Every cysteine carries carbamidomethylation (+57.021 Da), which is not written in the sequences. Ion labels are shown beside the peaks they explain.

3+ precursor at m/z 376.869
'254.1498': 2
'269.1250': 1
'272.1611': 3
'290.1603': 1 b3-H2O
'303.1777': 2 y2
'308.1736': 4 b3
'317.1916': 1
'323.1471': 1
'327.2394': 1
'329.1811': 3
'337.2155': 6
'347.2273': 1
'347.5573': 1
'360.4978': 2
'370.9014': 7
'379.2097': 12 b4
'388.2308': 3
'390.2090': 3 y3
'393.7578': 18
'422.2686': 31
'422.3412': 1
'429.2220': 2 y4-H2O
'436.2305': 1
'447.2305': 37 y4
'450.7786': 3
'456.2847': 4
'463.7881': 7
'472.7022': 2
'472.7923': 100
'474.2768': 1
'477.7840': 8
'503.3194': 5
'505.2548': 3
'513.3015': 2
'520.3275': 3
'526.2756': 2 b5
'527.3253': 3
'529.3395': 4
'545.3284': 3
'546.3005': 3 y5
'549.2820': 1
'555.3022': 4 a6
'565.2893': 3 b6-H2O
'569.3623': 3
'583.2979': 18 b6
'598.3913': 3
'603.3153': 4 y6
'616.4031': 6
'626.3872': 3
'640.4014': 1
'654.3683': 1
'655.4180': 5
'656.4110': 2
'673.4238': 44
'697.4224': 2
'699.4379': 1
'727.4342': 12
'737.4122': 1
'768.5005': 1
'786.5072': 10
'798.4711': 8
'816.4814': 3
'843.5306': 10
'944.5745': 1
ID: HGLAFGVGSQR
Certainty: 0.99
Elemental formula: C49H77N17O14; Monoisotopic mass: 1127.5836 Da; Taxon: Myxococcus xanthus; Residues whose order the peaks leave open: H1-L3, Q10-R11

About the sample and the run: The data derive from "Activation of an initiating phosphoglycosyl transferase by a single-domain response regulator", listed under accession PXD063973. Taxon: Myxococcus xanthus DK 1622. Experimental condition: strain: DK1622 background; material: cells. The sample was digested using trypsin. Fragment spectra were generated by HCD and measured on Orbitrap Exploris 480.